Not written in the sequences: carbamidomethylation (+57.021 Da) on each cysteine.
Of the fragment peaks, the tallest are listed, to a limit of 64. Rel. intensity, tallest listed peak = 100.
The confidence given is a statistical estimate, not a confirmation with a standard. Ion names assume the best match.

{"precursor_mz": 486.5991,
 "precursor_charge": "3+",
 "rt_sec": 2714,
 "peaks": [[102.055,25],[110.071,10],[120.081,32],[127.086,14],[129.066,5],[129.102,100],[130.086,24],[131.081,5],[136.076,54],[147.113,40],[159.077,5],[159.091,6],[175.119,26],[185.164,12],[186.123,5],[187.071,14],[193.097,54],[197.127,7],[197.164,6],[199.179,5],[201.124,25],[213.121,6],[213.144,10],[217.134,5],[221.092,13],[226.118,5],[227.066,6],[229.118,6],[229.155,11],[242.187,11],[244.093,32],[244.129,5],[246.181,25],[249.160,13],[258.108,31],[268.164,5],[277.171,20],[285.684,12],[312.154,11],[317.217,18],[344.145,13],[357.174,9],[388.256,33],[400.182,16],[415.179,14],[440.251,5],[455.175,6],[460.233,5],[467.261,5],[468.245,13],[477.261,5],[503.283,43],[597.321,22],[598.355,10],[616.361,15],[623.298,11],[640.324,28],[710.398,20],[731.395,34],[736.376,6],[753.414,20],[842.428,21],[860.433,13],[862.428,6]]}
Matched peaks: y1 = 147.113 | y2 = 246.181 | y3 = 317.217 | y4 = 388.256 | y5 = 503.283 | y6 = 616.361 | y7 = 731.395 | y8 = 860.433 | b2 = 242.187 | b5 = 598.355 | b7 = 842.428 | y1-H2O = 129.102 | y1-NH3 = 130.086 | y2-NH3 = 229.155 | b4-H2O = 467.261 | b4-NH3 = 468.245 | internal DAA = 258.108 | internal DID = 344.145 | internal DIDA = 415.179 | E immonium = 102.055
Candidates:
* LKDQIEDIDAAVK | 99%
Mods: none; Elemental formula: C63H108N16O23; Calculated mass: 1456.7773 Da; Mass error: -1.3 ppm; Cleavages seen: 9 of 12; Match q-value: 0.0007; Protein match: Transcriptional coactivator p15 (PC4) C-terminal domain-containing protein (DPMN_048374, A0A9D4DBH5); Position in protein: 128-140; Taxon: Dreissena polymorpha

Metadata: The biological source of the sample is Dreissena polymorpha. Digest: trypsin. The mass spectrometer was Q Exactive HF.